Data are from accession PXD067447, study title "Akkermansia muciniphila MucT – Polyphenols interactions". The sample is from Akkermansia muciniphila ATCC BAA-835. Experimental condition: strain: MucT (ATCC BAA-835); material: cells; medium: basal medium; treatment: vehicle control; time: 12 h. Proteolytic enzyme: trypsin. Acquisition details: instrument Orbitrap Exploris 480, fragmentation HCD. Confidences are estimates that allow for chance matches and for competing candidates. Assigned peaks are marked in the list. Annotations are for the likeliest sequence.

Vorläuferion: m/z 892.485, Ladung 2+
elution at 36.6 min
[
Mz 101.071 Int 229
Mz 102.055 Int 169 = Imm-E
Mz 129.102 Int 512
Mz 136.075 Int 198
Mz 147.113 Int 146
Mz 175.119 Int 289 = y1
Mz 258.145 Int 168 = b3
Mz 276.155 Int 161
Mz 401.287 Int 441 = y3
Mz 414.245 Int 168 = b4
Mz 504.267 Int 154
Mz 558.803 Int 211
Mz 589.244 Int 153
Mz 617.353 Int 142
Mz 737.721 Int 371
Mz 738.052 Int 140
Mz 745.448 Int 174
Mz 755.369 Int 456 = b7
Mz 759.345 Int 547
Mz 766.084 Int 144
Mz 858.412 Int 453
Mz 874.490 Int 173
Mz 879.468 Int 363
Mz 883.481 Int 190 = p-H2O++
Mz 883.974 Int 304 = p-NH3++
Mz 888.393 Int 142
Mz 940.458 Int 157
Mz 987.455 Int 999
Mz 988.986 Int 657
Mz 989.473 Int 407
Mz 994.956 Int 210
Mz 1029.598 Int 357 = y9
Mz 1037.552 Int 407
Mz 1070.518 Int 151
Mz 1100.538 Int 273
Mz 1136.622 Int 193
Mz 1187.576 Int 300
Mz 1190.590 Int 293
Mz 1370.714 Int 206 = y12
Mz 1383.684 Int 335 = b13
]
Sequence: IGSRPEDTEGLIDLLR
How sure: strong
Other possibilities: nothing close
Bond coverage: 5 of 15; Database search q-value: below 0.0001; From protein: Phosphoesterase RecJ domain protein (Amuc_0750, B2UQ51); Organism: Akkermansia muciniphila; Precursor neutral mass: 1782.955 Da
Probable second peptide in the scan: ARCEELGVEISPDMKDVDVSQQVYEKLVEEK, charge 4, m/z 892.19; its peaks: y1 147.113, y2 276.155, y4 504.267, b5 589.244, y5 617.353, y6 745.448, b7 759.345, b8 858.412, y7 874.490, b9 987.455, y8 1037.552, b10 1100.538, y9 1136.622, b11 1187.576